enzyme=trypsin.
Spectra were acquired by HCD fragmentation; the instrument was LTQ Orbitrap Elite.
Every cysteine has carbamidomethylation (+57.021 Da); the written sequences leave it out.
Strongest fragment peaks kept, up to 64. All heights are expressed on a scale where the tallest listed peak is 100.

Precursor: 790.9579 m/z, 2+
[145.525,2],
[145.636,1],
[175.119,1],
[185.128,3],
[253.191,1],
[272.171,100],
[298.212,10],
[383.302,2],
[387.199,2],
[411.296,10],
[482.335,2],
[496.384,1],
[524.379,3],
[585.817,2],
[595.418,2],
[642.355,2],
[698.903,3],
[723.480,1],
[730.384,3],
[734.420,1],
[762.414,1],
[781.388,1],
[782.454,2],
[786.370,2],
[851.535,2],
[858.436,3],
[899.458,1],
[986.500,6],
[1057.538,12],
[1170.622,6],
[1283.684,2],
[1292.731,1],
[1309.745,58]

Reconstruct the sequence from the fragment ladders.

The uncharged mass of the precursor at m/z 790.9579 (2+) is 1579.901 Da.

y ladder, starting at 19.018 for water plus a proton, read from the C-terminus:
y1 175.119: +156.101 = R
y2 272.171: +97.052 = P
y3 387.199: +115.028 = D
y(n) 730.384: +343.185 = a stretch of undetermined residues
y(n) 858.436: +128.052 = Q
y(n) 986.500: +128.064 = Q
y(n) 1057.538: +71.038 = A
y(n) 1170.622: +113.084 = L/I
Step from the last y ion to MH+: 410.29 = a stretch of undetermined residues

b ions: N-terminus first, starting mass one proton (1.007):
b2 185.128: +184.121 = a gap, perhaps A + L/I
b3 298.212: +113.084 = L/I
b4 411.296: +113.084 = L/I
b5 524.379: +113.083 = L/I
b6 595.418: +71.039 = A
b7 723.480: +128.062 = Q
b8 851.535: +128.055 = Q
b(n) 1309.745: +458.210 = a stretch of undetermined residues
Between the last b ion and the whole peptide (MH+ - H2O): 253.15 = a gap, perhaps P + R

These steps get as far as {184.121}LLLAQQ{343.185}DPR, leaving the gaps open. Leu and Ile weigh the same, so both are written L.

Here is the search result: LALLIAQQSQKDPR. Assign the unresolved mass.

- LA: calculated 184.121, observed 184.121
- SQK: calculated 343.186, observed 343.185
The whole peptide comes to 1579.905 Da, against 1579.901 measured.

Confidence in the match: 99%
Explained peaks: 175.12 [y1], 272.17 [y2], 387.20 [y3], 730.38 [y6], 858.44 [y7], 986.50 [y8], 1057.54 [y9], 1170.62 [y10], 585.82 [y10²⁺], 642.36 [y11²⁺], 698.90 [y12²⁺], 734.42 [y13²⁺], 185.13 [b2], 298.21 [b3], 411.30 [b4], 524.38 [b5], 595.42 [b6], 723.48 [b7], 851.54 [b8], 1309.75 [b12], 1292.73 [b12-NH3], 383.30 [a4], 496.38 [a5]